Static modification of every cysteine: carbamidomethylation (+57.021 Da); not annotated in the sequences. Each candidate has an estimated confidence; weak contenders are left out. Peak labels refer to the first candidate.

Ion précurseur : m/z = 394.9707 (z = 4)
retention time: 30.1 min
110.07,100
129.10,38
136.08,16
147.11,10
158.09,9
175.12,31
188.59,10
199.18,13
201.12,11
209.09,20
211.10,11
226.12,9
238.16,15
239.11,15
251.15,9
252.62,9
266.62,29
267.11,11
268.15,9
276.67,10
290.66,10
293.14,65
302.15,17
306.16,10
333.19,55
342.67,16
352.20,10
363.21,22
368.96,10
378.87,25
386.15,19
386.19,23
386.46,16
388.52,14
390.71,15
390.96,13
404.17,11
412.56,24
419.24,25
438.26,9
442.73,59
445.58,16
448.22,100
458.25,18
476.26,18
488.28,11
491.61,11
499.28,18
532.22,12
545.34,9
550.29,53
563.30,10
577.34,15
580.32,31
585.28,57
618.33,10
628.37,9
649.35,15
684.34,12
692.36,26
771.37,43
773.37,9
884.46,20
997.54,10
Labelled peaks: 448.22: y4, 110.07: imm H, 293.14: y5++, 442.73: y8++, 585.28: y5, 333.19: y3, 771.37: y7, 175.12: y1, 580.32: b5, 378.87: y10+++, 412.56: y11+++, 386.19: y7++, 884.46: y8, 499.28: y9++, 342.67: y6++, 445.58: y12+++, 239.11: int TH, 390.71: precursor-NH3++++, 390.96: precursor-NH3++++ isotope, 684.34: y6, 201.12: int VT, 488.28: y13+++, 563.30: b5-NH3, 352.20: int THI, 290.66: b5++, 997.54: y9, 618.33: y11++, 158.09: y1-NH3, 251.15: int HI, 226.12: b2-NH3, 438.26: b8-H2O++
Possible sequences: {"NKVTHILSVHDSAR": "99%"}
Modifications: none
Calculated mass: 1575.8481 Da
Backbone bonds with an ion: 12 of 13
From protein: Dual specificity protein phosphatase 22 (DUSP22, Q9NRW4)
Protein positions: 29-42
Taxon: Homo sapiens
Observed mass: 1575.854 Da
Order not fixed by the main ion series: S12-A13
Another precursor seems to contribute: HEHQVMLMR [z=3] - 267.11: b2, 306.16: y2, 404.17: b3, 419.24: y3, 532.22: b4, 550.29: y4, 649.35: y5

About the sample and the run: Sampled organism(s): Homo sapiens. The digest was prepared with trypsin. The experiment used HCD for fragmentation.